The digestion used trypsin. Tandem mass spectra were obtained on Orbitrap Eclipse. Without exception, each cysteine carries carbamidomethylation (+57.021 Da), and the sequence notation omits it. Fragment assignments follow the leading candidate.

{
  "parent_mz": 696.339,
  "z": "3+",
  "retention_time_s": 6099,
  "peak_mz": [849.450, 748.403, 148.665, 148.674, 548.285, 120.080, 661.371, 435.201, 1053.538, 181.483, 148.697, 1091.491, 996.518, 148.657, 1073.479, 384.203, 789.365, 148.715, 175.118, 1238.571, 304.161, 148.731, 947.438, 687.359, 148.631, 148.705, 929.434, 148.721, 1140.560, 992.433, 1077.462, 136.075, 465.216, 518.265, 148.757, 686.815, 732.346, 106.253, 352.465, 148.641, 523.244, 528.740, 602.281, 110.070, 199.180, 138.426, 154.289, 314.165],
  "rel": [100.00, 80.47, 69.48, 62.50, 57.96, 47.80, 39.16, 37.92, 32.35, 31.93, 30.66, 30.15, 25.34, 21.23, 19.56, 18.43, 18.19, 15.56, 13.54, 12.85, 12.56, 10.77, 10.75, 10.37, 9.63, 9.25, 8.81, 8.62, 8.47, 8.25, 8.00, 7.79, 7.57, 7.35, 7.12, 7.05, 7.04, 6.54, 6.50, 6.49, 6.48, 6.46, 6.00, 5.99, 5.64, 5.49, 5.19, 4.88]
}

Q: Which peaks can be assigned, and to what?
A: 175.118 y1 | 304.161 y2 | 435.201 y3 | 548.285 y4 | 661.371 y5 | 748.403 y6 | 849.450 y7 | 996.518 y8 | 1053.538 y9 | 1140.560 y10 | 384.203 b3 | 732.346 b7 | 789.365 b8 | 947.438 b10 | 1091.491 b12 | 1238.571 b13 | 518.265 y9-H2O++ | 929.434 b10-H2O | 465.216 b10-H2O++ | 1073.479 b12-H2O | 110.070 immonium H | 120.080 immonium F

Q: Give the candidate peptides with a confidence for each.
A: VFHSFGGGTGSGFTSLLMER - 99%